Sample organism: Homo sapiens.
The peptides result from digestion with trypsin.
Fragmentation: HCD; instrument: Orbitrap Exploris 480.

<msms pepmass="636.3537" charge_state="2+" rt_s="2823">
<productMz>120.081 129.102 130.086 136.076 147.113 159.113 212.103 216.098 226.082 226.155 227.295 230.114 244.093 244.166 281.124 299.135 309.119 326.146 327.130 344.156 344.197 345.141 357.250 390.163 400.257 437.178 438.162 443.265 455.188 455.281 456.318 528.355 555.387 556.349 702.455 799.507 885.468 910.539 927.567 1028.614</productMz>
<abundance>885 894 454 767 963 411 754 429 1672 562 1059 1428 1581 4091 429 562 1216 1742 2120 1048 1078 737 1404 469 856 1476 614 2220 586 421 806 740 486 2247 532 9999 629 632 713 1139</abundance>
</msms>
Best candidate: ENTQPFVVLPK
Reliability: 99%
PTMs: none | Monoisotopic mass: 1270.6921 Da | Matched intensity: 83% | Species: Homo sapiens | Measured neutral mass: 1270.693 Da | Order not fixed by the main ion series: E1-N2
Fragment matches: 799.507 (y7), 244.166 (y2), 556.349 (internal-PFVVL), 443.265 (internal-PFVV), 327.130 (b3-H2O), 326.146 (internal-NTQ-H2O), 226.082 (b2-H2O), 244.093 (b2), 230.114 (internal-TQ), 357.250 (y3), 1028.614 (y9), 344.197 (internal-PFV), 344.156 (internal-NTQ), 147.113 (y1), 129.102 (y1-H2O), 120.081 (F immonium), 400.257 (y7(2+)), 456.318 (y4), 212.103 (internal-TQ-H2O), 345.141 (b3), 927.567 (y8), 910.539 (y8-NH3), 455.188 (b4-H2O), 226.155 (y2-H2O), 702.455 (y6), 555.387 (y5), 130.086 (y1-NH3), 216.098 (a2)